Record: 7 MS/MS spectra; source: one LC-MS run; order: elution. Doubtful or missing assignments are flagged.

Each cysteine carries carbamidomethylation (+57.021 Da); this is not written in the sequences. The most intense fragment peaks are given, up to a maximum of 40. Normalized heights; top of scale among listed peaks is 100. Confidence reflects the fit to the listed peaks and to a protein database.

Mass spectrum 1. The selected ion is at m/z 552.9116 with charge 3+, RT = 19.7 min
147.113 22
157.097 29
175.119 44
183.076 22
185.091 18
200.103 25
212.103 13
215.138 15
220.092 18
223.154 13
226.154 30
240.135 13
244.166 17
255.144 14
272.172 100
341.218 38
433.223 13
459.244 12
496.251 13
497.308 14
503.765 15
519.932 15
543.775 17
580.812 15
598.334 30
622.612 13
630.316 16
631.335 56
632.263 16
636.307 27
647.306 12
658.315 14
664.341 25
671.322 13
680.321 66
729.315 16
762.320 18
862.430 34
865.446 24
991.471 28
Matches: {"AQTTARVS(ph)PPES(ph)PR": "75%", "AQT(ph)TARVSPPES(ph)PR": "5%", "AQTT(ph)ARVSPPES(ph)PR": "5%"}
The site of the modification is ambiguous.
Neutral mass: 1655.713 Da
Matched peaks (best match): 272.172 = y2; 680.321 = y12-H3PO4++; 175.119 = y1; 664.341 = y6-H3PO4; 200.103 = b2; 183.076 = b2-NH3; 762.320 = y6; 729.315 = y12++; 255.144 = y2-NH3

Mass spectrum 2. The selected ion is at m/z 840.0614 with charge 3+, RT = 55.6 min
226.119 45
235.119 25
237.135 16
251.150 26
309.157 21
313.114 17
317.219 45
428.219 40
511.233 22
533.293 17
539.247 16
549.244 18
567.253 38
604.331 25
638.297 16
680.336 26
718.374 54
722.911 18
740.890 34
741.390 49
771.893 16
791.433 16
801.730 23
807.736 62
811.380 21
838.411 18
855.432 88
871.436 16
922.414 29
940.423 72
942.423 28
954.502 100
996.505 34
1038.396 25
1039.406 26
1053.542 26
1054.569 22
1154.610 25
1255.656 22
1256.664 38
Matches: {"S(ph)SSSVHLMEPQTTVVHNATDGIK": "45%", "SS(ph)SSVHLMEPQTTVVHNATDGIK": "20%", "SSSS(ph)VHLMEPQTTVVHNATDGIK": "20%", "SSS(ph)SVHLMEPQTTVVHNATDGIK": "15%"}
The site of the modification is ambiguous.
Species: Mus musculus
Neutral mass: 2517.162 Da
Matched peaks (best match): 954.502 = y9; 855.432 = y8; 940.423 = b9-H3PO4; 718.374 = y7; 741.390 = y14++ M+1; 317.219 = y3; 226.119 = PQ internal; 428.219 = y8++; 567.253 = b6-H3PO4; 740.890 = y14++; 1039.406 = b9 M+1; 680.336 = b7-H3PO4; 251.150 = HL internal; 1038.396 = b9; 1154.610 = y11; 604.331 = y6; 1255.656 = y12; 511.233 = HLME internal; 811.380 = b8-H3PO4; 838.411 = y8-NH3; 533.293 = y5; 237.135 = VH internal

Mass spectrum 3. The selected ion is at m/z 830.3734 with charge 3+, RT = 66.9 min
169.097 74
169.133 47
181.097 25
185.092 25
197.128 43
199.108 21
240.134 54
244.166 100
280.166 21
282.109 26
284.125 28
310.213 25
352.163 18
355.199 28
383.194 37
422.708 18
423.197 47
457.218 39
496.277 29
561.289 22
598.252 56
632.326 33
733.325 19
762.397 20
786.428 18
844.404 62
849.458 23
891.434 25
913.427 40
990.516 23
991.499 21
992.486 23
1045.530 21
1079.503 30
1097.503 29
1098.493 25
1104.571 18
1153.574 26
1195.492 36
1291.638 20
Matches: {"QLS(ph)EENANLQEYVEKETQEK": "55%", "QLSEENANLQEY(ph)VEKETQEK": "5%"}
The site of the modification is ambiguous.
Neutral mass: 2488.098 Da
Matched peaks (best match): 1153.574 = y9; 891.434 = y7; 1098.493 = b18-H2O++; 990.516 = y8; 762.397 = y6

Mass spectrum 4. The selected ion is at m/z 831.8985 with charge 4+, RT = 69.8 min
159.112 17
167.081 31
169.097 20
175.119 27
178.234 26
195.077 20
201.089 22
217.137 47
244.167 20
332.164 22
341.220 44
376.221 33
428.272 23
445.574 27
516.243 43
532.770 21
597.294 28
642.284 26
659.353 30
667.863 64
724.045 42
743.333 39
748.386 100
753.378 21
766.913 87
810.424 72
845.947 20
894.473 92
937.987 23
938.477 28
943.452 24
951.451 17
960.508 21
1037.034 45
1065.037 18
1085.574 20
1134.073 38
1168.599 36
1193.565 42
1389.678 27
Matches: {"MLSVQCATPS(ph)PPTSPASPTPPVNPLSSDRPR": "85%", "MLSVQCAT(ph)PSPPTSPASPTPPVNPLSSDRPR": "5%"}
The site of the modification is ambiguous.
Share of listed intensity explained: 50%
Species: Mus musculus
Neutral mass: 3323.565 Da
Matched peaks (best match): 894.473 = y17++; 766.913 = y14++; 810.424 = y15++; 667.863 = y12++; 217.137 = a2; 1037.034 = y20++; 724.045 = y21+++; 1168.599 = y23-H3PO4++; 659.353 = y19+++; 175.119 = y1; 445.574 = y12+++; 428.272 = y3; 937.987 = y18++; 332.164 = b3; 845.947 = y16++; 1085.574 = y21++; 169.097 = PA internal

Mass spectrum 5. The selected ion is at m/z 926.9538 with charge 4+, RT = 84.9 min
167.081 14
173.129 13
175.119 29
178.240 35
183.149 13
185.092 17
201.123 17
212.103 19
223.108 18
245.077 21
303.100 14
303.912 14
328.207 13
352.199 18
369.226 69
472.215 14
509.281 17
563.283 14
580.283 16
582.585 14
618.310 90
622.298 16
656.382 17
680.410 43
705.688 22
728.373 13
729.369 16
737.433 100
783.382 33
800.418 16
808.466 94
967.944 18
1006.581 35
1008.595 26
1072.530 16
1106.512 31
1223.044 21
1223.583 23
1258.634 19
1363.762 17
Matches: {"SAEKELSSAVS(ph)PPNLHSDTPTFSYASLAGPTIPPR": "20%", "S(ph)AEKELSSAVSPPNLHSDTPTFSYASLAGPTIPPR": "15%", "SAEKELS(ph)SAVSPPNLHSDTPTFSYASLAGPTIPPR": "10%", "SAEKELSS(ph)AVSPPNLHSDTPTFSYASLAGPTIPPR": "5%"}
The site of the modification is ambiguous.
Neutral mass: 3703.786 Da
Matched peaks (best match): 737.433 = y7; 808.466 = y8; 369.226 = y3; 680.410 = y6; 1106.512 = b21-NH3++; 175.119 = y1; 1008.595 = y10; 705.688 = y20+++; 1223.044 = b23-H2O++; 212.103 = PN internal; 352.199 = y3-NH3; 201.123 = LS internal; 173.129 = LS-CO internal

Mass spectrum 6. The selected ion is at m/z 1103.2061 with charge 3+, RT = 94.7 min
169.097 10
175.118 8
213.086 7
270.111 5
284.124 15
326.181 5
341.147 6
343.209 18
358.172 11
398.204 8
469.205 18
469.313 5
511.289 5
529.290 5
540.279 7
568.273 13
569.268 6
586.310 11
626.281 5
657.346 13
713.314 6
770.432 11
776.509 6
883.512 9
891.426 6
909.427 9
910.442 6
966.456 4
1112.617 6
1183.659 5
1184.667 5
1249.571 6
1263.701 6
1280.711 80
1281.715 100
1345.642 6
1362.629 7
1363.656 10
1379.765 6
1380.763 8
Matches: {"T(ph)LDGEAGSPVGPDALPADGQVPATQLLAGWPAR": "55%", "TLDGEAGS(ph)PVGPDALPADGQVPATQLLAGWPAR": "45%"}
The site of the modification is ambiguous.
Species: Mus musculus
Neutral mass: 3306.596 Da
Matched peaks (best match): 1281.715 = y12 M+1; 1280.711 = y12; 469.205 = PADGQ internal; 343.209 = y3; 284.124 = PDA internal; 568.273 = PADGQV internal; 657.346 = y6; 770.432 = y7; 586.310 = y5; 169.097 = PA internal; 883.512 = y8; 909.427 = b10-H3PO4; 175.118 = y1; 398.204 = PATQ internal; 1380.763 = y13 M+1; 213.086 = PD internal; 341.147 = GPDA internal; 1263.701 = y12-NH3; 1379.765 = y13; 1249.571 = b14-H3PO4; 713.314 = b8-H3PO4; 1112.617 = y10; 326.181 = y3-NH3; 626.281 = b7-H3PO4; 529.290 = y4; 1184.667 = y11 M+1; 1183.659 = y11; 511.289 = PATQL internal; 270.111 = GPD internal; 966.456 = b11-H3PO4

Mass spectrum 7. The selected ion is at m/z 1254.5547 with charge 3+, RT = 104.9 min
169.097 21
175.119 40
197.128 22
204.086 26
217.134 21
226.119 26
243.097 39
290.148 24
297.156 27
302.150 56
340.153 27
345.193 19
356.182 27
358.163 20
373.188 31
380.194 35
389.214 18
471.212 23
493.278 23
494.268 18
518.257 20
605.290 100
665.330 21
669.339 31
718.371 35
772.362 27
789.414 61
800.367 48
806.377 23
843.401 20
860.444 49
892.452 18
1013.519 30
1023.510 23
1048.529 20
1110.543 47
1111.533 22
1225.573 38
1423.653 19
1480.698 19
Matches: {"RAAGGPDAVDGVMNGEYYQESNGPTDSYAAISEVDR": "90%"}
Share of listed intensity explained: 42%
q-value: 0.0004
Species: Mus musculus
Neutral mass: 3760.642 Da
Matched peaks: 605.290 = y5; 789.414 = y7; 860.444 = y8; 1110.543 = y10; 175.119 = y1; 1225.573 = y11; 718.371 = y6; 290.148 = y2; 1023.510 = y9; 518.257 = y4; 1048.529 = b12-H2O; 1423.653 = y13; 1480.698 = y14; 389.214 = y3

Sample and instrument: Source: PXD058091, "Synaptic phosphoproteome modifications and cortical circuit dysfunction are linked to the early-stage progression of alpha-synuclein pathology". Organism(s): Mus musculus. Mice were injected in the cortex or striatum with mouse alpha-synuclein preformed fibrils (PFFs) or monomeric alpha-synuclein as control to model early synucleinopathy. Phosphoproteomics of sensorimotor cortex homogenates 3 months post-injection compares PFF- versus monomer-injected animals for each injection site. Experimental condition: strain: C57; material: sensorimotor cortex homogenate; treatment: monomeric alpha-synuclein (control); time: 3 months post-injection; extract: phosphopeptide enrichment (PolyMAC). The peptides result from digestion with trypsin. Spectra were recorded on Orbitrap Fusion Lumos using HCD fragmentation.